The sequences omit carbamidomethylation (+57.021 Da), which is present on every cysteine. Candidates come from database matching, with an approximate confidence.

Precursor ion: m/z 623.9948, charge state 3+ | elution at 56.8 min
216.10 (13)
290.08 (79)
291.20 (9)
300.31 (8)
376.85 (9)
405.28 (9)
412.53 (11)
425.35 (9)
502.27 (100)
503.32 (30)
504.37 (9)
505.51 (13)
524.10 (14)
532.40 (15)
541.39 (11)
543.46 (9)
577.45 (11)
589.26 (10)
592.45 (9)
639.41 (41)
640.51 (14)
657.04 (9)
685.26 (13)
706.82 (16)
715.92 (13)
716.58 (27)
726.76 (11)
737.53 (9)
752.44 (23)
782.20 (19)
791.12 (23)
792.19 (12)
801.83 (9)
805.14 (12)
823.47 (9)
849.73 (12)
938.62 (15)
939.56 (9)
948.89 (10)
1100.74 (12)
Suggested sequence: ELSKTFIIGELHPDDR, 90%
Modifications: none; Precursor error: -0.4 ppm; Intensity explained: 59%; Bond coverage: 7 of 15; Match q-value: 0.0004; Neutral mass: 1868.963 Da
What each peak is: 290.08 [y2+]; 376.85 [y6++]; 405.28 [y3+]; 502.27 [y4+]; 503.32 [y4+ 13C]; 541.39 [b5-H2O+]; 639.41 [y5+]; 640.51 [y5+ 13C]; 685.26 [b12++]; 706.82 [y12++]; 752.44 [y6+]; 782.20 [b14-H2O++]; 791.12 [b14++]; 938.62 [y8+]; 939.56 [y8+ 13C]

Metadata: Species: Ovis aries. Conditions of this sample: strain: Ile-de-France; material: granulosa cells from preovulatory follicles; fraction: gel band 4. Cleaved with trypsin. Mass spectrometer used: LTQ Orbitrap Velos. The fragment scans are low resolution (about ±0.5 m/z).